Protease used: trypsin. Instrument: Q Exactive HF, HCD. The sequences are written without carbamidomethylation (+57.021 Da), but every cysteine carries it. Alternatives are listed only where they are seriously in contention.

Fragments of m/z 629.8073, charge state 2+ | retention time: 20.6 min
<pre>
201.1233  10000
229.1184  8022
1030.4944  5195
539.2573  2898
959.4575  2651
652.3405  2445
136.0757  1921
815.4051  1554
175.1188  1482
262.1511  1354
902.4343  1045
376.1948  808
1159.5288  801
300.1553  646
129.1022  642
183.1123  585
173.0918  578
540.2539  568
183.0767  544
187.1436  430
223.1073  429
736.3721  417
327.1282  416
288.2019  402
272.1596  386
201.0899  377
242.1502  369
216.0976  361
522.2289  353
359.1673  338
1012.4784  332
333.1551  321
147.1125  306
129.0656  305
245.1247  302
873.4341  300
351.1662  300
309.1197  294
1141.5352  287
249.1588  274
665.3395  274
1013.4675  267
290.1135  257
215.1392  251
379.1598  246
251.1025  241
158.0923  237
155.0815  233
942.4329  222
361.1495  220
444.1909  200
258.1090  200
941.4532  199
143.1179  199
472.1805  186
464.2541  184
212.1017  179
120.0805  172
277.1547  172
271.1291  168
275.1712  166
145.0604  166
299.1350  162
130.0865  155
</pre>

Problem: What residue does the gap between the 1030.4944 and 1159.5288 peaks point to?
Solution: With a residue mass of 129.0426, glutamate (E) matches the gap of 129.0344.

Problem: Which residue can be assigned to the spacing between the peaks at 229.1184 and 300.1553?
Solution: The two peaks differ by 71.0369; this matches alanine (A), residue mass 71.0371.

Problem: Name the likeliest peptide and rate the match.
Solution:
1) VEAGSYIYNSR (0.99)

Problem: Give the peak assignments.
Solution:
| m/z | ion |
|---|---|
| 175.1188 | y1 |
| 262.1511 | y2 |
| 376.1948 | y3 |
| 539.2573 | y4 |
| 652.3405 | y5 |
| 815.4051 | y6 |
| 902.4343 | y7 |
| 959.4575 | y8 |
| 1030.4944 | y9 |
| 1159.5288 | y10 |
| 229.1184 | b2 |
| 300.1553 | b3 |
| 158.0923 | y1-NH3 |
| 245.1247 | y2-NH3 |
| 359.1673 | y3-NH3 |
| 522.2289 | y4-NH3 |
| 941.4532 | y8-H2O |
| 942.4329 | y8-NH3 |
| 1012.4784 | y9-H2O |
| 1013.4675 | y9-NH3 |
| 1141.5352 | y10-H2O |
| 201.1233 | a2 |
| 272.1596 | a3 |
| 129.0656 | int. AG |
| 145.0604 | int. GS |
| 216.0976 | int. AGS |
| 223.1073 | int. SY-CO |
| 249.1588 | int. YI-CO |
| 251.1025 | int. SY |
| 258.1090 | int. EAG |
| 277.1547 | int. YI |
| 379.1598 | int. AGSY |
| 136.0757 | imm Y |

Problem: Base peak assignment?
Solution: The signal at m/z 201.1233 corresponds to a2, namely the first 2 residues (VE), charge 1+, minus CO.

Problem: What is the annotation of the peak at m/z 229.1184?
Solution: Peak m/z 229.1184 -> b2: the first 2 residues (VE), charge 1+.